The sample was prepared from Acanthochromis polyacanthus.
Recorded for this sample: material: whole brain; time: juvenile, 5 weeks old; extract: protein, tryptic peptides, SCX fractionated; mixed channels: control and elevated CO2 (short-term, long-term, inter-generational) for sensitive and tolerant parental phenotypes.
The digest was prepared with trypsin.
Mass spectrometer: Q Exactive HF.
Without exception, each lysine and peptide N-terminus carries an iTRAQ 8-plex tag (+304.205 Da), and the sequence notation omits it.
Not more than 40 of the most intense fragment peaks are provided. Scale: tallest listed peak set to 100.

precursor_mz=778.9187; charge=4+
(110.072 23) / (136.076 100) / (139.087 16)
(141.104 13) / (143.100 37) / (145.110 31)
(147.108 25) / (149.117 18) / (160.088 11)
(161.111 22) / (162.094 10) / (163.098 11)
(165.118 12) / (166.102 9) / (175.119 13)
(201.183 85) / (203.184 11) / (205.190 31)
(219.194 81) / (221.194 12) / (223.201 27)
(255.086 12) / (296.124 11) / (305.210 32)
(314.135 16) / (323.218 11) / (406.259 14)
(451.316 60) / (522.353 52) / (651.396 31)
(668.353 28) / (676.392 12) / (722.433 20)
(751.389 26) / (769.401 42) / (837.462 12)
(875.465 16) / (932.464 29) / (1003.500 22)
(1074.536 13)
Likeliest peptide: TFDTYAAGEGKPDTLTNAEAK
Probability correct: 99%
Molecular formula: C116[13C]21H218N33[15N]3O45
Calculated monoisotopic mass: 3111.6492 Da
Error: -1.1 ppm
Protein match: S100 calcium binding protein P (A0A3Q1F9M8)
Residues: 14-34
Neutral mass: 3111.646 Da
Order not fixed by the main ion series: F2-D3, G8-K11, P12-N17
What each peak is:
| m/z | ion |
|---|---|
| 136.076 | immonium Y |
| 296.124 | internal PDT-H2O |
| 305.210 | whole tag |
| 314.135 | internal PDT |
| 406.259 | b1 |
| 451.316 | y1 |
| 522.353 | y2 |
| 651.396 | y3 |
| 668.353 | b3 |
| 676.392 | internal GEGK |
| 722.433 | y4 |
| 751.389 | b4-H2O |
| 769.401 | b4 |
| 875.465 | b11^2 |
| 932.464 | b5 |
| 1003.500 | b6 |
| 1074.536 | b7 |